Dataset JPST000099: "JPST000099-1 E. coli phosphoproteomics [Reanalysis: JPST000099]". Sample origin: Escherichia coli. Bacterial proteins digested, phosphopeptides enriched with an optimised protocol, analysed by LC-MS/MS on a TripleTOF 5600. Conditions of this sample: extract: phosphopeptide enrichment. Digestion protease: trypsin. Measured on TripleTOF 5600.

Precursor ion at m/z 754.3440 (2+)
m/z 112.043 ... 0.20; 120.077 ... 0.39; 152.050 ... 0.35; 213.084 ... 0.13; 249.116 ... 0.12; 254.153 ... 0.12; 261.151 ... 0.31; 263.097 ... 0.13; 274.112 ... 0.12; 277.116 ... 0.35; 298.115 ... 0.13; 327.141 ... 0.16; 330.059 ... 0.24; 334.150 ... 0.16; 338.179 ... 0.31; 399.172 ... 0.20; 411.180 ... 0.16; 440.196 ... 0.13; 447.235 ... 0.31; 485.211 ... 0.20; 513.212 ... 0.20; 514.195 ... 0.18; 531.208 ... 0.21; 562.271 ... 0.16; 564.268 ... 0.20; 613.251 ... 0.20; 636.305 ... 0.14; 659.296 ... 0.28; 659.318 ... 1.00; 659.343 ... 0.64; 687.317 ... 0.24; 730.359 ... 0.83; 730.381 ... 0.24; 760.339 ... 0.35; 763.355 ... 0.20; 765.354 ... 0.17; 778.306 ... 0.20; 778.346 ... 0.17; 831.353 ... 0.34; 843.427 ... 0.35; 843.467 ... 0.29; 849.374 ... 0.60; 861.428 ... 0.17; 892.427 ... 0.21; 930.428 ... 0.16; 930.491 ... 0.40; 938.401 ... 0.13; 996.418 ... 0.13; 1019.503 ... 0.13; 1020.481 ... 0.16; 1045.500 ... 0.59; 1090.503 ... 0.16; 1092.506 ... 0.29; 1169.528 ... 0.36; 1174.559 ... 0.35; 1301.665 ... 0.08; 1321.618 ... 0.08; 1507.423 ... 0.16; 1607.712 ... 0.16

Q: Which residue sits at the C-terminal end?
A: Lysine [K].

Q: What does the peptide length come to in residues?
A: Residues: 13.

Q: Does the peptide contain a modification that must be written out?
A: No, none.

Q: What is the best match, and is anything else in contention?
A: ADFEDSLAPDWNK 99%

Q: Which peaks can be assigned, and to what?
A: y2 (261.151); y3 (447.235); y4 (562.271); y5 (659.318); y6 (730.359); y7 (843.427); y8 (930.491); y9 (1045.500); y10 (1174.559); y11 (1321.618); b7 (778.346); b8 (849.374); b8-18 (831.353); internal-PDW (399.172); internal-PDWN (513.212)

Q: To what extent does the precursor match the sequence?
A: The calculated m/z is 754.3386, so the error is +7.1 ppm.

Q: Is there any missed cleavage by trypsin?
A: Missed sites: 0.

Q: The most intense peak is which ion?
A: The peak at m/z 659.318 is assigned to y5, which represents the last 5 residues (PDWNK), charge 1+.